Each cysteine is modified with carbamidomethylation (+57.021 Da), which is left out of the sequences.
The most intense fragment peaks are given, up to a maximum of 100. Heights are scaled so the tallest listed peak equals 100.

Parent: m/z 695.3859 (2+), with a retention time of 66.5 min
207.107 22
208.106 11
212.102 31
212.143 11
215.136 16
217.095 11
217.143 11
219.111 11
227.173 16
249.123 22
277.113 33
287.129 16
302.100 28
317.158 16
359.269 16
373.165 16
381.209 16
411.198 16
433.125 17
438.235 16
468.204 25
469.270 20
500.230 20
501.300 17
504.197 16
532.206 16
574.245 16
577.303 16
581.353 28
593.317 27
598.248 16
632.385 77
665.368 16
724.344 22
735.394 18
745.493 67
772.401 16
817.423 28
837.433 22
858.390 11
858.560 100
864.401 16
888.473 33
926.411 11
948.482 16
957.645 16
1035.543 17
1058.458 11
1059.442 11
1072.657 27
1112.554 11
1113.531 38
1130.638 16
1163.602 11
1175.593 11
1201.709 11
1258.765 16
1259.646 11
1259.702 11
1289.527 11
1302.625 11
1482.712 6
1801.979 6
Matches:
- MGEDVLITATVLK | 99%
Modifications: none | Monoisotopic mass: 1388.7585 Da | Precursor error: -0.9 ppm | Matched intensity: 29% | Cleavages seen: 7 of 12 | Stretches of unproven order: M1-G2, T8-T10, V11-K13
Fragment ions:
- 359.269: y3
- 632.385: y6
- 745.493: y7
- 858.560: y8
- 957.645: y9
- 1072.657: y10
- 1201.709: y11
- 532.206: b5
- 1112.554: b11-H2O
- 302.100: int. GED

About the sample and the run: The sample was prepared from Oncorhynchus mykiss. The protease here was trypsin. MS used: TripleTOF 5600.